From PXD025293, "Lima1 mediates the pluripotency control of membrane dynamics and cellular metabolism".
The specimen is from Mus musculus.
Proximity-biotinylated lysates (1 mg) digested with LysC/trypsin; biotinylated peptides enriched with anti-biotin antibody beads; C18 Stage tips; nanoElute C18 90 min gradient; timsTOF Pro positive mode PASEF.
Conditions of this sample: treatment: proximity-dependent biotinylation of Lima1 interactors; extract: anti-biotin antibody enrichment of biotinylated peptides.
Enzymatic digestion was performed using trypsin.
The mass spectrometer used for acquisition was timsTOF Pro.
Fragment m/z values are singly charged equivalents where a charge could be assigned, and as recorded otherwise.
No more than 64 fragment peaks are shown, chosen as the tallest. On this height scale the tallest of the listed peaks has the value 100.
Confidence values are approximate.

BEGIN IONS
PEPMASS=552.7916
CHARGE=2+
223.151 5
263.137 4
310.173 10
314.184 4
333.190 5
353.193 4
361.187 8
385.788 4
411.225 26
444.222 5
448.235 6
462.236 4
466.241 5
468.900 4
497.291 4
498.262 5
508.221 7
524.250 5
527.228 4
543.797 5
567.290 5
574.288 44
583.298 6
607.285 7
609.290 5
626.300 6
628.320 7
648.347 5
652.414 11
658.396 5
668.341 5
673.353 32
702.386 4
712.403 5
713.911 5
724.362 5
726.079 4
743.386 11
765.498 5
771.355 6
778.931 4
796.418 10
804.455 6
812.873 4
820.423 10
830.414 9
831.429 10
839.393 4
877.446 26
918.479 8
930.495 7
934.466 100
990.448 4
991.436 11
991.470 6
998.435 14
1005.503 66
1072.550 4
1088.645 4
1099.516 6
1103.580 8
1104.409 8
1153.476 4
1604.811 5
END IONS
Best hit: VAGGFVYTYK (99%)
Modified residues: none; Molecular formula: C54H77N11O14; Theoretical neutral mass: 1103.5651 Da; Explained intensity: 51%; Cleavages seen: 8 of 9; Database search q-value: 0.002; Protein match: Splicing factor 3B subunit 3 (Sf3b3, Q921M3); Taxon: Mus musculus; Precursor neutral mass: 1103.569 Da; Termini: one end was not made by the enzyme; Order taken from the database: Y9-K10
Annotation: 263.137 [internal VY], 310.173 [y2], 361.187 [internal GGFV], 411.225 [y3], 574.288 [y4], 673.353 [y5], 820.423 [y6], 877.446 [y7], 934.466 [y8], 1005.503 [y9]